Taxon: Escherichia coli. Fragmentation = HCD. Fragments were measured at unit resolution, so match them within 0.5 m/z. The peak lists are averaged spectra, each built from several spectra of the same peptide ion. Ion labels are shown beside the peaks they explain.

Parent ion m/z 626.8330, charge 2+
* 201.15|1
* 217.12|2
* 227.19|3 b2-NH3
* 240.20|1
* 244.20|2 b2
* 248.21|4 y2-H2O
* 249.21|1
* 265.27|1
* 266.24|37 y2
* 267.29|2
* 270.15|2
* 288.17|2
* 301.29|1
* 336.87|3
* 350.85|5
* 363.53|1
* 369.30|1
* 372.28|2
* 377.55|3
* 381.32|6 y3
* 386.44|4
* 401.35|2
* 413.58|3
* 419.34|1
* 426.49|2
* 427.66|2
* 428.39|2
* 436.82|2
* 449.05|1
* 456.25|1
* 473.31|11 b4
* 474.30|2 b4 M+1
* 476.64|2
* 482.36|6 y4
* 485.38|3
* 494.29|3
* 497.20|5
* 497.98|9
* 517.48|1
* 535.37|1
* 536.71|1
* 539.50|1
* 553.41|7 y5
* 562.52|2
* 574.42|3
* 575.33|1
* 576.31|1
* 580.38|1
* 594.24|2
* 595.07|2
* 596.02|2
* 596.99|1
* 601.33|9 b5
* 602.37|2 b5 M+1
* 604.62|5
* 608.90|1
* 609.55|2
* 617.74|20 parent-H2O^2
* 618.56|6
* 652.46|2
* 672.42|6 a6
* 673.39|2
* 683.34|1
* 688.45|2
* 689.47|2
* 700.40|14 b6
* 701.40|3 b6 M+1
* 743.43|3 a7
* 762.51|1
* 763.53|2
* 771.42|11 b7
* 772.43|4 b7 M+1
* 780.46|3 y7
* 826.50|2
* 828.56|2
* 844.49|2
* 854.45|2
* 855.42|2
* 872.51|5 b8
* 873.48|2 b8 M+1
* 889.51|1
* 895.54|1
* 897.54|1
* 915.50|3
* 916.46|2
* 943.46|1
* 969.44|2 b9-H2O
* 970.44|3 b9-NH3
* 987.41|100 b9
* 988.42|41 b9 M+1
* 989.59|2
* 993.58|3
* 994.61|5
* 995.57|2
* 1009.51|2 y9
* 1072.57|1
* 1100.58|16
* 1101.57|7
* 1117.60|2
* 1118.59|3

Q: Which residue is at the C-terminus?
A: The residue is lysine (K).

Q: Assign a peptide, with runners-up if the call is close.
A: SRNDQVATDL[+6.0201]K
Reliability: confident

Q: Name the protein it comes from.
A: Argininosuccinate lyase (argH, P11447), residues 108 to 118.

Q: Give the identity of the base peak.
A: m/z 987.41, ion b9, the first 9 residues (SRNDQVATD), charge 1+.

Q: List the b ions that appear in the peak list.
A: b2, b4, b5, b6, b7, b8 and b9.